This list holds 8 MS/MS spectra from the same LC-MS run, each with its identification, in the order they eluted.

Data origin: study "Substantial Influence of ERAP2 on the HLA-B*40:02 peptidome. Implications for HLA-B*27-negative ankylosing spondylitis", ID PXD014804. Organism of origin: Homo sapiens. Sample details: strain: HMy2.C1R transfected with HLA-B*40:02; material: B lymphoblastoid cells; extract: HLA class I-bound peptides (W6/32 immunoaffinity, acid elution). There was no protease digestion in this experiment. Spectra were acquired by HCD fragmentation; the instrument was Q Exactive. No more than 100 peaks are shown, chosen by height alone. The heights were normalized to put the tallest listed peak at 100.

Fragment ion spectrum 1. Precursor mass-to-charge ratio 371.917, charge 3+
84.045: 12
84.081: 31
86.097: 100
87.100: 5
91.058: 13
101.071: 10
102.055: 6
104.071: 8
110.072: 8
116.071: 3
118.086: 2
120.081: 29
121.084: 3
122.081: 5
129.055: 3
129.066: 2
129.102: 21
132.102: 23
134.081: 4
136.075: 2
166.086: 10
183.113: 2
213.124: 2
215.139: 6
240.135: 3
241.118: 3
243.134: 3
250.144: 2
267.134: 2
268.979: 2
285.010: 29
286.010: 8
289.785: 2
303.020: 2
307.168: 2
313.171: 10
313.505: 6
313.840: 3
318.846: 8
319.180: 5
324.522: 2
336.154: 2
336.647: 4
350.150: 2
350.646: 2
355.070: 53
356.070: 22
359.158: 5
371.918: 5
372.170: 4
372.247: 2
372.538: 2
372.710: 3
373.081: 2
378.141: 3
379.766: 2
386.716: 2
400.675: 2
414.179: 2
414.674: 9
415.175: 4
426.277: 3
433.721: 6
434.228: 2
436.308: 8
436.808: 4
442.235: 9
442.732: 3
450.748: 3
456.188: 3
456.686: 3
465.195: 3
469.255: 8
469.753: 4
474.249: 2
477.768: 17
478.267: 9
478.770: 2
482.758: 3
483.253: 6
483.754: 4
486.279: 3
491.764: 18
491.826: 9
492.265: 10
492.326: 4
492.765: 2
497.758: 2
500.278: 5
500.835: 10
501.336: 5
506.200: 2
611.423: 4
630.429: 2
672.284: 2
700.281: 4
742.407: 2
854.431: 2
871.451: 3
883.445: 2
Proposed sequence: IEIKNKKKL - fairly confident
Fragment assignments:
  84.045 imm. E-H2O
  84.081 imm. K-NH3
  86.097 imm. L/I
  87.100 imm. L/I isotope
  102.055 imm. E
  132.102 y1+
  215.139 a2+
  243.134 b2+
  371.918 prec+++
  379.766 y6++
  436.308 y7++
  436.808 y7++ isotope
  491.826 b8++
  492.326 b8++ isotope
  500.835 y8++
  501.336 y8++ isotope
  630.429 y5+

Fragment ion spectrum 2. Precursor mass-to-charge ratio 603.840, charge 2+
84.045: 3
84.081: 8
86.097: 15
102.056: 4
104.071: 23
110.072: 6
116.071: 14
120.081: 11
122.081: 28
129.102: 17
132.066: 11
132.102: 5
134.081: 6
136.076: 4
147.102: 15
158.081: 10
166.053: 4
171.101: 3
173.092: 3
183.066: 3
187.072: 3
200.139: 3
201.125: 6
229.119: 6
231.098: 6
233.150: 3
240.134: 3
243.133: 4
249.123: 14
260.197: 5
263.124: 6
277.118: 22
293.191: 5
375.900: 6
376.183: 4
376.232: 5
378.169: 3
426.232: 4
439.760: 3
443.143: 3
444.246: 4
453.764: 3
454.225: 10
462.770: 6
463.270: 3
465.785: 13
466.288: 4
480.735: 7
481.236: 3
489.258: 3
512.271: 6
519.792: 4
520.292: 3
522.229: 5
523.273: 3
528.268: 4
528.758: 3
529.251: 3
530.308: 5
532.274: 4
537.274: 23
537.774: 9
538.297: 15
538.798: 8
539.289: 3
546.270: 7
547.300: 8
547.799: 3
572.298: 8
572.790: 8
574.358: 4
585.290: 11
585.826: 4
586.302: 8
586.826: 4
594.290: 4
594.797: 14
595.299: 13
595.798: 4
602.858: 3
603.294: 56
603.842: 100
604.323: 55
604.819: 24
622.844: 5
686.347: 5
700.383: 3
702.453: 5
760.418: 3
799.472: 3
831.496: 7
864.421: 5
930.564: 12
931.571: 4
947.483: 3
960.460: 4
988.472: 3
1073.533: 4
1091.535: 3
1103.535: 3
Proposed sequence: FEVEKKGEKL - confident
Fragment assignments:
  84.045 imm. E-H2O
  84.081 imm. K-NH3
  86.097 imm. L/I
  102.056 imm. E
  120.081 imm. F
  132.102 y1+
  249.123 a2+
  260.197 y2+
  277.118 b2+
  376.183 b3+
  465.785 y8++
  466.288 y8++ isotope
  530.308 y9++
  538.297 b9++
  538.798 b9++ isotope
  574.358 y5+
  603.842 prec++
  702.453 y6+
  831.496 y7+
  930.564 y8+
  931.571 y8+ isotope
  947.483 b8+

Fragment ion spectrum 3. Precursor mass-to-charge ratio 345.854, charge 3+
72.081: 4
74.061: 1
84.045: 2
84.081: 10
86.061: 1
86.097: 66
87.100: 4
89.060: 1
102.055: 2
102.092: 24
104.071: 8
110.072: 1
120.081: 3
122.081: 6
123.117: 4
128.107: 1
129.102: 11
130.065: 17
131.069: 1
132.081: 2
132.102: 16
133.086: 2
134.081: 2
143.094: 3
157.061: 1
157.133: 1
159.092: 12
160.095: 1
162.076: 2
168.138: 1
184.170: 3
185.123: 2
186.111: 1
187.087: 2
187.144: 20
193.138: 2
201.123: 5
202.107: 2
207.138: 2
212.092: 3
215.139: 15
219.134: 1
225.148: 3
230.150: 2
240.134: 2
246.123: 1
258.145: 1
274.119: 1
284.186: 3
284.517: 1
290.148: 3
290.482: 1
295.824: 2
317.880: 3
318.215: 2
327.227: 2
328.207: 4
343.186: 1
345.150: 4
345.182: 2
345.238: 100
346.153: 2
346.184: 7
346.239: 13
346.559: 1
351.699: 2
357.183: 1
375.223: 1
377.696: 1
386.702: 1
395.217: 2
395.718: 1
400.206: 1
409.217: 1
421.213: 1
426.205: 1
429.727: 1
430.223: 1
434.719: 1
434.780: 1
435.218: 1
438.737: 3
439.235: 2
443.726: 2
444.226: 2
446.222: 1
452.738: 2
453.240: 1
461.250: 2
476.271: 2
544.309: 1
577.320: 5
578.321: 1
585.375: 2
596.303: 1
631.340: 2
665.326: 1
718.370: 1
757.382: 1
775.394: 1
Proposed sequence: KEKASWSSL - confident
Fragment assignments:
  84.045 imm. E-H2O
  84.081 imm. K-NH3
  86.097 imm. L/I
  87.100 imm. L/I isotope
  102.055 imm. E
  132.102 y1+
  159.092 imm. W
  160.095 imm. W isotope
  201.123 y2-H2O+
  219.134 y2+
  230.150 a2+
  240.134 b2-H2O+
  258.145 b2+
  357.183 b6-NH3++
  400.206 b7-H2O++
  409.217 b7++
  443.726 b8-H2O++
  444.226 b8-H2O++ isotope
  544.309 b5+

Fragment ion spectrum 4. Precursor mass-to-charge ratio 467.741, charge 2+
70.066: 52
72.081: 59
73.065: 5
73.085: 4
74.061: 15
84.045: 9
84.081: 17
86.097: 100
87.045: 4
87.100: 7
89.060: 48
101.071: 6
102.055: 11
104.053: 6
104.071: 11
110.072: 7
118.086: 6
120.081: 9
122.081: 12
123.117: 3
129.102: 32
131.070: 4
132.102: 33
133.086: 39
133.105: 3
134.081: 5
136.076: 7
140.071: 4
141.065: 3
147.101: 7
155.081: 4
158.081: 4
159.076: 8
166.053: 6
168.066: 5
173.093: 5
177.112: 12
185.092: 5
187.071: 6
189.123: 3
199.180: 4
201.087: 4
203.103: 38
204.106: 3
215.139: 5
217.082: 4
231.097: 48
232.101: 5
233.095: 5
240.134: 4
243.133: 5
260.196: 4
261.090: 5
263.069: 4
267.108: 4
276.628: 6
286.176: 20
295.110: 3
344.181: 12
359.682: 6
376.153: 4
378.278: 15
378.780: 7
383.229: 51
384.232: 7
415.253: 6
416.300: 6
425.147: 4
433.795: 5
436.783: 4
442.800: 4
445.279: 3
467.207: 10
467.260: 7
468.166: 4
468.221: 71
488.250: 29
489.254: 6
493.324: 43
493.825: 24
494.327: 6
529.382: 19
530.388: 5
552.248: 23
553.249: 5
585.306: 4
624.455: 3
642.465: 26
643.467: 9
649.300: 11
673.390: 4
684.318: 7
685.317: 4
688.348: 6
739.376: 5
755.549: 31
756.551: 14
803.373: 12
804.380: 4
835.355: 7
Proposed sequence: KEFM[Oxidation]PPGL - confident
Fragment assignments:
  70.066 imm. P
  84.045 imm. E-H2O
  84.081 imm. K-NH3
  86.097 imm. L/I
  87.100 imm. L/I isotope
  102.055 imm. E
  104.053 imm. M
  120.081 imm. F
  132.102 y1+
  133.105 y1+ isotope
  189.123 y2+
  240.134 b2-H2O+
  276.628 b4++
  286.176 y3+
  383.229 y4+
  384.232 y4+ isotope
  488.250 b4-CH4SO+
  489.254 b4-CH4SO+ isotope
  552.248 b4+
  553.249 b4+ isotope
  585.306 b5-CH4SO+
  649.300 b5+
  739.376 b7-CH4SO+
  803.373 b7+
  804.380 b7+ isotope

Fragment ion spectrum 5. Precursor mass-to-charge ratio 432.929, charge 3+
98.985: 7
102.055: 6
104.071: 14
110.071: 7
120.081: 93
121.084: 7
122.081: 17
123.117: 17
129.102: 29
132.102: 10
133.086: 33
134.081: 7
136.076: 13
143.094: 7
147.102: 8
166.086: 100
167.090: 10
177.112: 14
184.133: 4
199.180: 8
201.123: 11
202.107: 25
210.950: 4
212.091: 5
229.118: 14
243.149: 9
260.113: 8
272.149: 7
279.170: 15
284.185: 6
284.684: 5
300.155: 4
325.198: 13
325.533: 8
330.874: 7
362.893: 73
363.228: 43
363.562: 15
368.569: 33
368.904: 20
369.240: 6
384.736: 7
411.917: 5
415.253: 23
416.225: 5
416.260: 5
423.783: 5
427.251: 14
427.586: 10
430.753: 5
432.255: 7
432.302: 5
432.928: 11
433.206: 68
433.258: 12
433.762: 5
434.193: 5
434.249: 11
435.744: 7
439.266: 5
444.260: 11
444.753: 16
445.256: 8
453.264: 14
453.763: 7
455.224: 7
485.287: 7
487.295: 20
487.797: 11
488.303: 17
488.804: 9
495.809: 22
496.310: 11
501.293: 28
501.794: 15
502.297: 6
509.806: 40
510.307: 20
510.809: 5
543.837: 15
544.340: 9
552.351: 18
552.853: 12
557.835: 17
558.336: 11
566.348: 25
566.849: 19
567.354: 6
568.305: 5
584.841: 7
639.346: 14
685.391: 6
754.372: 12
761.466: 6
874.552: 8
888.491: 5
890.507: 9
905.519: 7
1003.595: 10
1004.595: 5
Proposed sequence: KEYRSKLILF - fairly confident
Fragment assignments:
  102.055 imm. E
  120.081 imm. F
  121.084 imm. F isotope
  136.076 imm. Y
  166.086 y1+
  167.090 y1+ isotope
  279.170 y2+
  427.251 prec-NH3+++
  427.586 prec-NH3+++ isotope
  432.928 prec+++
  433.258 prec+++ isotope
  444.260 b7-H2O++
  444.753 b7-NH3++
  445.256 b7-NH3++ isotope
  453.264 b7++
  453.763 b7++ isotope
  501.293 b8-NH3++
  501.794 b8-NH3++ isotope
  502.297 b8-NH3++ 2nd isotope
  509.806 b8++
  510.307 b8++ isotope
  510.809 b8++ 2nd isotope
  557.835 b9-NH3++
  558.336 b9-NH3++ isotope
  566.348 b9++
  566.849 b9++ isotope
  567.354 b9++ 2nd isotope
  584.841 y9++
  888.491 b7-NH3+
  905.519 b7+

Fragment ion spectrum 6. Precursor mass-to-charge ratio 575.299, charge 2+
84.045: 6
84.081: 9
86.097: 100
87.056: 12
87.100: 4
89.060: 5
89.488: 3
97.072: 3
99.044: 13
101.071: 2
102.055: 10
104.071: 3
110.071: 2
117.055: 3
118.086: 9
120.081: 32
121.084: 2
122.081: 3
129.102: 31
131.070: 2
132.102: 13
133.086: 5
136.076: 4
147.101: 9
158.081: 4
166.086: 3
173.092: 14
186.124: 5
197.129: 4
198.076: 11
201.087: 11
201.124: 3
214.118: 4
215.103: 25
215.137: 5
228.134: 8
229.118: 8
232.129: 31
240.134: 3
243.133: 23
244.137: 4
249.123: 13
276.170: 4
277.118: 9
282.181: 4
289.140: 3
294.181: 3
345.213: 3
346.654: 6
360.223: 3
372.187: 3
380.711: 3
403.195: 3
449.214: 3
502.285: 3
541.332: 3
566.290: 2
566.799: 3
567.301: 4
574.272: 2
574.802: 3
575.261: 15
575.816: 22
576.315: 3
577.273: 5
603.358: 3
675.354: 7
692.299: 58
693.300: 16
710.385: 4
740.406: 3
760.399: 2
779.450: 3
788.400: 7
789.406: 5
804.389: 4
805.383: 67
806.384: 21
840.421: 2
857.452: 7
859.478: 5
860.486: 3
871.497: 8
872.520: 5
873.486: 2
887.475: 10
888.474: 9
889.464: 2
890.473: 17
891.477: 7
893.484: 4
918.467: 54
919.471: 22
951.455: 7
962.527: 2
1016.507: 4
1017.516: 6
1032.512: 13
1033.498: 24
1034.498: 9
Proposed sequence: REYQDLLNV - confident
Fragment assignments:
  84.045 imm. E-H2O
  86.097 imm. L/I
  87.056 imm. N
  87.100 imm. L/I isotope
  101.071 imm. Q
  102.055 imm. E
  118.086 y1+
  136.076 imm. Y
  201.124 int. DL-CO
  214.118 y2-H2O+
  215.103 y2-NH3+
  228.134 int. LN
  229.118 int. DL
  232.129 y2+
  289.140 b4++
  345.213 y3+
  346.654 b5++
  403.195 b6++
  449.214 b3+
  566.290 prec-H2O++
  577.273 b4+
  692.299 b5+
  693.300 b5+ isotope
  805.383 b6+
  806.384 b6+ isotope
  890.473 a7+
  891.477 a7+ isotope
  918.467 b7+
  919.471 b7+ isotope
  1032.512 b8+
Apparently also in the isolation window: KENPLQFKF [z=2] - y1+ 166.086, y2+ 294.181, b3+ 372.187, b6+ 710.385, y6+ 779.450, b7+ 857.452, y7+ 893.484

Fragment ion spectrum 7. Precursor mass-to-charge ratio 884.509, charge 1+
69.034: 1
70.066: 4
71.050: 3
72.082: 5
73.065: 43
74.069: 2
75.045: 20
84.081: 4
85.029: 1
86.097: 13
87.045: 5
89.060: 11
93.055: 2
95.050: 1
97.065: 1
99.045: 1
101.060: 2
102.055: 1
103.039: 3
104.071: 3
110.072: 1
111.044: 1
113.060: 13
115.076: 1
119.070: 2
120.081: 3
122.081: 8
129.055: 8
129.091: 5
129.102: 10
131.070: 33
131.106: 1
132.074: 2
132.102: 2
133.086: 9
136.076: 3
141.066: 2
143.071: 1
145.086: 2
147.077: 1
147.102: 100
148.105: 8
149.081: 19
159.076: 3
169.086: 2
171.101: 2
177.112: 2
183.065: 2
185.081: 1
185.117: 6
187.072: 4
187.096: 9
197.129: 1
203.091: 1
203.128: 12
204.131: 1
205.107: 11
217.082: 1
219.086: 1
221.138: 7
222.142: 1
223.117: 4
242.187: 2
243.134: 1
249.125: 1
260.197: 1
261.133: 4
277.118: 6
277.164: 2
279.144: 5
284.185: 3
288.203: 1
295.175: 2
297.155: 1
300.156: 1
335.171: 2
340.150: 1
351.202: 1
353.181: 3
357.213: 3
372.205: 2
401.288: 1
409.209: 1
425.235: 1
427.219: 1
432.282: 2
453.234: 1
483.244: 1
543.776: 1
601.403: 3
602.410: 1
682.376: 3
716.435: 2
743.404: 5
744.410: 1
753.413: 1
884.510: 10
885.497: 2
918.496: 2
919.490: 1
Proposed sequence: [Gln->pyro-Glu]-QEVLKTAL - fairly confident
Fragment assignments:
  72.082 imm. V
  84.081 imm. K-NH3
  86.097 imm. L/I
  102.055 imm. E
  132.102 y1+
  340.150 b3+
  432.282 y4+
  453.234 b4+
  682.376 b6+
  753.413 b7+
  884.510 prec+

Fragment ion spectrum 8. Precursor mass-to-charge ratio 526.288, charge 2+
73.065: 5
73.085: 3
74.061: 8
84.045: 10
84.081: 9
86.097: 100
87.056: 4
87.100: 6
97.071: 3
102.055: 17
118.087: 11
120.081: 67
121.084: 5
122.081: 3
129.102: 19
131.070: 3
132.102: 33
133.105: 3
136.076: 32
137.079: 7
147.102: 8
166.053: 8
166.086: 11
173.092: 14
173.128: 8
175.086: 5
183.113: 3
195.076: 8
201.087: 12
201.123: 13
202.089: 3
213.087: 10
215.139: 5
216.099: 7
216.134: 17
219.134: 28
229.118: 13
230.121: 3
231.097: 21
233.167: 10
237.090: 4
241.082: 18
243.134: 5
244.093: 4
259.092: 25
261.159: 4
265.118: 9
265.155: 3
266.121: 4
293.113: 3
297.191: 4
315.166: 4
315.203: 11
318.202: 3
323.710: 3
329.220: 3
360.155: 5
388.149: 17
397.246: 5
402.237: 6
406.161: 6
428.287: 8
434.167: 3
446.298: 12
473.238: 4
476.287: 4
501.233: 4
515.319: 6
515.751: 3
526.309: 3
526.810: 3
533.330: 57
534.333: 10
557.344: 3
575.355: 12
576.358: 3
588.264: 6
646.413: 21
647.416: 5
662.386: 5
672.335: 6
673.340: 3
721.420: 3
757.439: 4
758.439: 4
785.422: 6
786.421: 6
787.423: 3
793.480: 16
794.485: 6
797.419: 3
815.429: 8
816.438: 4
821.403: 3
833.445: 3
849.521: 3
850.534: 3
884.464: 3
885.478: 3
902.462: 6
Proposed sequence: EEFLSKVSI - confident
Fragment assignments:
  84.045 imm. E-H2O
  84.081 imm. K-NH3
  86.097 imm. L/I
  87.100 imm. L/I isotope
  102.055 a1+
  120.081 imm. F
  121.084 imm. F isotope
  132.102 y1+
  133.105 y1+ isotope
  201.123 y2-H2O+
  215.139 y4-NH3++
  216.134 int. SK
  219.134 y2+
  231.097 a2+
  241.082 b2-H2O+
  259.092 b2+
  261.159 int. FL
  297.191 int. SKV-H2O
  315.203 int. SKV
  318.202 y3+
  323.710 y6++
  329.220 int. LSK
  388.149 b3-H2O+
  397.246 y7++
  402.237 int. SKVS
  406.161 b3+
  428.287 y4-H2O+
  446.298 y4+
  476.287 int. FLSK
  501.233 b4-H2O+
  515.319 y5-H2O+
  533.330 y5+
  534.333 y5+ isotope
  588.264 b5-H2O+
  646.413 y6+
  647.416 y6+ isotope
  793.480 y7+
  794.485 y7+ isotope
  815.429 b7-H2O+
  816.438 b7-H2O+ isotope
  833.445 b7+
  902.462 b8-H2O+